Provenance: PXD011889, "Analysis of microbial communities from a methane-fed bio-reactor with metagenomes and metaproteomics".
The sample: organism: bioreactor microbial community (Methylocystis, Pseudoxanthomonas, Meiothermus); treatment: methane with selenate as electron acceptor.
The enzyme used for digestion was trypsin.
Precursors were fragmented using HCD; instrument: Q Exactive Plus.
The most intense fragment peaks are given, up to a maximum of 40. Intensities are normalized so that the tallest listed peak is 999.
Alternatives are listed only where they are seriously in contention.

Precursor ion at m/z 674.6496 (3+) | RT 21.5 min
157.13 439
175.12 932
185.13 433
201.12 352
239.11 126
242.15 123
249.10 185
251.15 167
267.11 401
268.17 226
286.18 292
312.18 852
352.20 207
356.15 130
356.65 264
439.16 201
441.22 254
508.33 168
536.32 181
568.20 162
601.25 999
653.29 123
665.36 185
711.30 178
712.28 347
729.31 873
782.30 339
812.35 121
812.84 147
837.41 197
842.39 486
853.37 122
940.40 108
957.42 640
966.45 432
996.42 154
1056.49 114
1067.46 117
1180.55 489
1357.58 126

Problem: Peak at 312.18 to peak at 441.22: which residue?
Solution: The peaks are 129.04 apart, matching glutamate (E) with residue mass 129.04.

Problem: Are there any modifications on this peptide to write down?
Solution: Yes, the peptide has carbamidomethylation on C14.

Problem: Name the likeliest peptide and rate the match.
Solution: LATLHEGDEVDIQC[+57.0215]EHR (almost certain)

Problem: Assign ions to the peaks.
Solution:
175.12 y1
312.18 y2
441.22 y3
601.25 y4
729.31 y5
842.39 y6
957.42 y7
1056.49 y8
1357.58 y11
812.35 y13 2+
185.13 b2
286.18 b3
536.32 b5
665.36 b6
837.41 b8
966.45 b9
1180.55 b11
711.30 y5-H2O
712.28 y5-NH3
356.15 y5-H2O 2+
356.65 y5-NH3 2+
940.40 y7-NH3
268.17 b3-H2O
157.13 a2
508.33 a5
239.11 int HE-CO
242.15 int IQ
249.10 int HE-H2O
251.15 int LH
267.11 int HE
352.20 int TLH
439.16 int HEGD
812.84 y13 2+ iso1